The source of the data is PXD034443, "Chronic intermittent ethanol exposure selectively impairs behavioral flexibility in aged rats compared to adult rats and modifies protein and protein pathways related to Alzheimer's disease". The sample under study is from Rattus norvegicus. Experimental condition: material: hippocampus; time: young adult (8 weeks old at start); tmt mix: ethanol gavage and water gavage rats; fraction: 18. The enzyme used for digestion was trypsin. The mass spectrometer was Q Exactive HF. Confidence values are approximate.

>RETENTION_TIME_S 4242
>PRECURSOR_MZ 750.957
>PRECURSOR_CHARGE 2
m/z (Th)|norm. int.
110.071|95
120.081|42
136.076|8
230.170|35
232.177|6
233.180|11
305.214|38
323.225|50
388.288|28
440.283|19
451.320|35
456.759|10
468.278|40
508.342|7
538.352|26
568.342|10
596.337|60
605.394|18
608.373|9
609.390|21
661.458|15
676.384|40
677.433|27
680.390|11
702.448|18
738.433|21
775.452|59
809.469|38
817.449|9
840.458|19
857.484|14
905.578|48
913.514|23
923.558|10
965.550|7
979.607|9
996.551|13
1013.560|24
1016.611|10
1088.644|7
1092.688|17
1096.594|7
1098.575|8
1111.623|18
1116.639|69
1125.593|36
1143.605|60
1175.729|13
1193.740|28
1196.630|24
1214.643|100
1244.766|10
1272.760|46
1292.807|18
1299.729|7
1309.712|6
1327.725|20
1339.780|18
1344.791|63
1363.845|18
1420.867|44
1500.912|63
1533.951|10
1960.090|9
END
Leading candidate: [TMTpro]-YQPFK[TMTpro]PL 0.85; or another sequence or form 0.15
Mods: a TMTpro tag on the N-terminus and a TMTpro tag on K5; Chemical formula: C61[13C]14H115N11[15N]4O16; Calculated monoisotopic mass: 1499.8997 Da; Bonds covered: 4 of 6; Protein match: 26S proteasome non-ATPase regulatory subunit 1 (Psmd1, O88761); Residues: 900-906; Measured neutral mass: 1499.899 Da; Peptide ends: one end was not made by the enzyme; Order taken from the database: P3-F4, P6-L7
What each peak is: {"y3": 661.46, "y5": 905.58, "b1": 468.28, "b2": 596.34, "b4": 840.46, "b5": 1272.76, "y6-NH3": 1016.61, "a1": 440.28, "a2": 568.34, "a5": 1244.77, "prec": 1500.91, "imm. F": 120.08, "imm. Y": 136.08, "tag ion": 305.21}